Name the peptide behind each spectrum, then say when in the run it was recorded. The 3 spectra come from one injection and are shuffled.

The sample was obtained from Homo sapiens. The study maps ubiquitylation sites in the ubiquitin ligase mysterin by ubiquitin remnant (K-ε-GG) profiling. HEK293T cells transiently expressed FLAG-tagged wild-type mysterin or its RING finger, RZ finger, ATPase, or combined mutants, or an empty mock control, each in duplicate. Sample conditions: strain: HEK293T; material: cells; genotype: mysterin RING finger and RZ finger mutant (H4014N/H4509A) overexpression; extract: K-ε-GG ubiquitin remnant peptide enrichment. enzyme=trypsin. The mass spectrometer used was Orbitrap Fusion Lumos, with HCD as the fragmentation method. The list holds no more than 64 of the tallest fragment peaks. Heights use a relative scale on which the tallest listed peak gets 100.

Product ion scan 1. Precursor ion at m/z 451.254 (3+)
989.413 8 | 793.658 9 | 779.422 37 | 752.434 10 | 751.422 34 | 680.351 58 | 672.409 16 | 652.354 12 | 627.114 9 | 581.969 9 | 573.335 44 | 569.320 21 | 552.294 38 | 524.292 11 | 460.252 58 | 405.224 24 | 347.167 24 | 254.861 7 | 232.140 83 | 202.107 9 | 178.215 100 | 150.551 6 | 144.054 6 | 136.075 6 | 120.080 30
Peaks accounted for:
* 120.08 = immonium F
* 232.14 = y2
* 347.17 = y3
* 405.22 = b3
* 460.25 = y4
* 552.29 = b4
* 573.34 = y5
* 652.35 = a5
* 672.41 = y6
* 680.35 = b5
* 751.42 = a6
* 779.42 = b6
Match: RFTFQVIIDGR
Match probability: 0.99
RT (min): 71.7

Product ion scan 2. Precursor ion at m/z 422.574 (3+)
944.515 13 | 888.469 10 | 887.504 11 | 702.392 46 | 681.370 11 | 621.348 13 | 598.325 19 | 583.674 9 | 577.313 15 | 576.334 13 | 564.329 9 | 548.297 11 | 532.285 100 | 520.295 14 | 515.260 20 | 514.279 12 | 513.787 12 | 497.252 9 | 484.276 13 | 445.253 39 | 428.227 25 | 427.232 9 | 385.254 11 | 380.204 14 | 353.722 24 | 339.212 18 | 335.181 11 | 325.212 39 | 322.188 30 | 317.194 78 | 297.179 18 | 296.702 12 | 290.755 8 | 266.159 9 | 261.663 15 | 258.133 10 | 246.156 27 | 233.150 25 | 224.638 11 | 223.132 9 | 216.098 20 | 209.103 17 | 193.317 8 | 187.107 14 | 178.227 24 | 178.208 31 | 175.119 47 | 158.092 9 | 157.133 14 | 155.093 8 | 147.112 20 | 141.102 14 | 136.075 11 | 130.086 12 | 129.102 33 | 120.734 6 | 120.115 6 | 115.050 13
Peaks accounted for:
* 157.13 = a2
* 158.09 = y1-NH3
* 175.12 = y1
* 209.10 = int(AH)
* 216.10 = int(SQ)
* 223.13 = y4++
* 246.16 = y2
* 258.13 = y5-NH3++
* 317.19 = y3
* 322.19 = b3
* 380.20 = int(HK[+114.0429])
* 428.23 = y4-NH3
* 445.25 = y4
* 514.28 = y5-H2O
* 515.26 = y5-NH3
* 532.29 = y5
* 564.33 = b4
* 621.35 = b5
* 702.39 = y7
Match: LAHK[+114.0429]GISQAAR
Match probability: 0.99
RT (min): 31.6

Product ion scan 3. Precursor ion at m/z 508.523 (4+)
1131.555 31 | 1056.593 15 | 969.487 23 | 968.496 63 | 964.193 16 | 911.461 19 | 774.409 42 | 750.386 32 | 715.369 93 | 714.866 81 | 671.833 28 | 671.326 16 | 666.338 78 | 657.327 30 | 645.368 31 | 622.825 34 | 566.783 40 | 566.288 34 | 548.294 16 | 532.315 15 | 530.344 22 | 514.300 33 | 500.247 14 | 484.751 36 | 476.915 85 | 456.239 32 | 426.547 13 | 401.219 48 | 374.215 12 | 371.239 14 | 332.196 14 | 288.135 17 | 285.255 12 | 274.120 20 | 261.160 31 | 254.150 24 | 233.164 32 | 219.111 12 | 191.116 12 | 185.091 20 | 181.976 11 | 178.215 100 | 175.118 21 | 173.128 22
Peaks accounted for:
* 175.12 = y1
* 185.09 = int(PS)
* 191.12 = int(FA-CO)
* 219.11 = int(FA)
* 233.16 = a2
* 261.16 = b2
* 332.20 = b3
* 401.22 = b4-H2O
* 456.24 = y6++
* 476.92 = y11+++
* 484.75 = y7++
* 514.30 = b5-H2O
* 530.34 = y3
* 532.32 = b5
* 566.29 = y8++
* 622.83 = y9++
* 645.37 = y4
* 657.33 = y10-H2O++
* 666.34 = y10++
* 714.87 = y11++
* 715.37 = y11++ iso1
* 750.39 = y12++
* 774.41 = y5
* 911.46 = y6
* 968.50 = y7
* 1131.56 = y8
Match: IFASIAPSIYGHEDIK[+114.0429]R
Match probability: 0.99
RT (min): 64.7